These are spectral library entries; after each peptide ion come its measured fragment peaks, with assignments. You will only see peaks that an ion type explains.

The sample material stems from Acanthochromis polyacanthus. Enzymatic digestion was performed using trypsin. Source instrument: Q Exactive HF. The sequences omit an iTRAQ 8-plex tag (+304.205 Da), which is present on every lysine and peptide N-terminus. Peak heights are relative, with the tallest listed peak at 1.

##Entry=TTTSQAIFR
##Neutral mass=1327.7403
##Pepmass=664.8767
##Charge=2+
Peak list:
112.087/0.09 "imm. R-NH3"
158.092/0.06 "y1-NH3"
175.119/1.00 "y1"
305.160/0.18 "y2-NH3"
322.186/0.15 "y2"
406.258/0.09 "b1"
506.304/0.05 "y4"
721.401/0.09 "y6"
822.443/0.29 "y7"
894.474/0.22 "b6"
923.492/0.44 "y8"
1007.555/0.06 "b7"
Confidence: 0.99